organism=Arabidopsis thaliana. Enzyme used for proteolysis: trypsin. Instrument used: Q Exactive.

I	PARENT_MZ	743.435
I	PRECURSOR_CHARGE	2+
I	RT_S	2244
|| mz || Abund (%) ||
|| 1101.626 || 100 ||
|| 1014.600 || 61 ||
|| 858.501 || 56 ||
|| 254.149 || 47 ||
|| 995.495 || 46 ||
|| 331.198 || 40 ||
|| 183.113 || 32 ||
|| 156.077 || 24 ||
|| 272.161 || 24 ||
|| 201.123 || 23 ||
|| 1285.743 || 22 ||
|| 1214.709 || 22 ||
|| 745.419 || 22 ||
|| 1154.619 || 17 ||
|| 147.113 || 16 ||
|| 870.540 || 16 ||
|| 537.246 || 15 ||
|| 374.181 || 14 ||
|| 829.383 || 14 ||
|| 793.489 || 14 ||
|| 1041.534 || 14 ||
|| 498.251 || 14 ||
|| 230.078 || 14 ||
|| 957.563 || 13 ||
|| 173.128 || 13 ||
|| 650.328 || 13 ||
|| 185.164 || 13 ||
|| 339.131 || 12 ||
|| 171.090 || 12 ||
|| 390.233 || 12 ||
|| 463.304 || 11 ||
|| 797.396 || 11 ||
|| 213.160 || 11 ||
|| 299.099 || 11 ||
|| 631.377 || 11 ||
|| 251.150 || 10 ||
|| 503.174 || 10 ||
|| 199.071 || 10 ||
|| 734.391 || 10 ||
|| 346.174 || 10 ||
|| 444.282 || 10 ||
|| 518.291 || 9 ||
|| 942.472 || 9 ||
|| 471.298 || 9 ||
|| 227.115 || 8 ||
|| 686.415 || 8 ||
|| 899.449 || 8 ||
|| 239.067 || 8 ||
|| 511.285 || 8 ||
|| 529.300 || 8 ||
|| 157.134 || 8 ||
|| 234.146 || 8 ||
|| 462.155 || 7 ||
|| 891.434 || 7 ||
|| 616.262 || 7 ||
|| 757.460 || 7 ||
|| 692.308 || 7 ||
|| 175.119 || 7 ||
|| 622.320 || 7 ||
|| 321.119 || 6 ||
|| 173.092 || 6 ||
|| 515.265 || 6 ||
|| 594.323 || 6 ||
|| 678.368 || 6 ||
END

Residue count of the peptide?
15 residues in total.

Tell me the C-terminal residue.
K, that is, lysine.

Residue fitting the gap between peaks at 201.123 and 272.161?
Here the gap is 71.038, a match for alanine (A) with its residue mass of 71.037.

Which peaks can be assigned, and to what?
147.113 (y1 +K), 390.233 (y4 +GSV), 518.291 (y5 +Q), 631.377 (y6 +L), 745.419 (y7 +N), 858.501 (y8 +L), 957.563 (y9 +V), 1014.600 (y10 +G), 1101.626 (y11 +S), 1214.709 (y12 +L), 1285.743 (y13 +A), 201.123 (b2 +VT), 272.161 (b3 +A), 529.300 (b6 +LSG), 183.113 (b2-H2O), 254.149 (b3-H2O), 511.285 (b6-H2O), 173.128 (a2), 173.092 (internal TA), 185.164 (internal VL-CO), 213.160 (internal VL)

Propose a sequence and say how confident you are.
VTALSGVLNLQGSVK (confidence 0.99)

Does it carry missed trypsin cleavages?
The peptide contains none.

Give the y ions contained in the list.
y1, y4, y5, y6, y7, y8, y9, y10, y11, y12 and y13.

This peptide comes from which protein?
Glutamate--tRNA ligase, cytoplasmic (At5g26710, O82462), residues 605 to 619 (shared; other genes: 3).

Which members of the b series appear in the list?
b2, b3 and b6.